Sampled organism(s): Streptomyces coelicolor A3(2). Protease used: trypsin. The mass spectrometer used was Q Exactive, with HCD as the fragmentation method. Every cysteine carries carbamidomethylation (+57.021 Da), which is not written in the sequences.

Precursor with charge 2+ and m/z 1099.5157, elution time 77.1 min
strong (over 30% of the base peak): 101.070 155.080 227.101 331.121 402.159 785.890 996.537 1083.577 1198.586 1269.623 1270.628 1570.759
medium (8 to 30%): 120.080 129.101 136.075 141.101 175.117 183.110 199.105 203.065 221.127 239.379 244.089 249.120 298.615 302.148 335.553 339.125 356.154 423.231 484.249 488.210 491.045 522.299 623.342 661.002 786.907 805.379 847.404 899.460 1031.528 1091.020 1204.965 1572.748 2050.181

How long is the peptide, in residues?
20 amino acid residues.

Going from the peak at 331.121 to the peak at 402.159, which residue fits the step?
With a residue mass of 71.037, alanine (A) matches the gap of 71.038.

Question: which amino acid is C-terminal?
Arginine [R].

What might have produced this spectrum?
SDQAPEPGFADSPYITVTFR
Chance of being right: 99%
Competing matches: none found

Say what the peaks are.
175.117 = y1, 423.231 = y3, 522.299 = y4, 623.342 = y5, 996.537 = y8, 1083.577 = y9, 1198.586 = y10, 1269.623 = y11, 1570.759 = y14, 785.890 = y14++, 203.065 = b2, 331.121 = b3, 402.159 = b4, 1091.020 = precursor-NH3++, 155.080 = int. PG, 199.105 = int. PE-CO, 221.127 = int. TF-CO, 227.101 = int. PE, 244.089 = int. DQ, 249.120 = int. TF, 302.148 = int. PGF, 488.210 = int. PGFAD, 101.070 = immonium Q, 120.080 = immonium F, 136.075 = immonium Y, 1270.628 = y11 13C

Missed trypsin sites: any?
There are none.

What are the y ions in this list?
y1, y3, y4, y5, y8, y9, y10, y11 and y14.

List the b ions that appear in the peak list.
b2, b3 and b4.

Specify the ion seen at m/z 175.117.
That's y1 at m/z 175.117, in other words the last residue (R), charge 1+.